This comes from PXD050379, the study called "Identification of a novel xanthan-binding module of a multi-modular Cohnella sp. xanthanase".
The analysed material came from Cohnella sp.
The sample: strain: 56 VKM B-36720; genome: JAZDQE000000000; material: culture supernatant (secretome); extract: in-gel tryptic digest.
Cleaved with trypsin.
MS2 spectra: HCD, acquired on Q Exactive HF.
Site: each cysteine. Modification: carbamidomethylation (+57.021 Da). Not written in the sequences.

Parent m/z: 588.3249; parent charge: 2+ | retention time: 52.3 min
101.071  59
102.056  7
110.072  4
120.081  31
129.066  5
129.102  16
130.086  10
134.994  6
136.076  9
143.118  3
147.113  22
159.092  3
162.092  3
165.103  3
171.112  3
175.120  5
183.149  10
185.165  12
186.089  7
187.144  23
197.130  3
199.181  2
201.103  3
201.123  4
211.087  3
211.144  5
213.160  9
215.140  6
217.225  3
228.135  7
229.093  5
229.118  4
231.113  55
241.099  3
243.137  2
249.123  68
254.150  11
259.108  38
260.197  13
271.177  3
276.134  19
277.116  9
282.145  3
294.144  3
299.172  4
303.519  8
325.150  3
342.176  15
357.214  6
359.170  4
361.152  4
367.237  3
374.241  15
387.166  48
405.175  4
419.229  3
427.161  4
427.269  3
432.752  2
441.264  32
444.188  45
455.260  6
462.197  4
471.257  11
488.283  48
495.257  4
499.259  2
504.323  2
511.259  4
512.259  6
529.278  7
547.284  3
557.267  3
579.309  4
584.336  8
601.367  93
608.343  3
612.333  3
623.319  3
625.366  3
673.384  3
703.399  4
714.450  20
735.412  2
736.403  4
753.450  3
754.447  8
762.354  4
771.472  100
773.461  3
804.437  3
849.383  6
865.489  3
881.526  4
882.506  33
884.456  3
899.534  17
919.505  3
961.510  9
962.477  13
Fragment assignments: 147.113 [y1 +K]; 260.197 [y2 +L]; 374.241 [y3 +N]; 488.283 [y4 +N]; 601.367 [y5 +L]; 714.450 [y6 +I]; 771.472 [y7 +G]; 899.534 [y8 +Q]; 277.116 [b2 +EF]; 405.175 [b3 +Q]; 462.197 [b4 +G]; 129.102 [y1-18]; 130.086 [y1-17]; 357.214 [y3-17]; 471.257 [y4-17]; 584.336 [y5-17]; 754.447 [y7-17]; 882.506 [y8-17]; 259.108 [b2-18]; 387.166 [b3-18]; 444.188 [b4-18]; 557.267 [b5-18]; 102.056 [a1]; 249.123 [a2]; 143.118 [GI-28 internal]; 171.112 [GI internal]; 186.089 [QG internal]; 228.135 [LN internal]; 229.093 [NN internal]; 276.134 [FQ internal]; 299.172 [QGI internal]; 342.176 [LNN internal]; 455.260 [ILNN internal]; 101.071 [immonium Q]; 120.081 [immonium F]
Plausible peptides:
  EFQGILNNLK	99%
Chemical formula: C53H86N14O16
Calculated monoisotopic mass: 1174.6346 Da
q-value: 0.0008
Protein: Large ribosomal subunit protein uL4 (rplD, A0ABT6T980)
Stretches of unproven order: E1-F2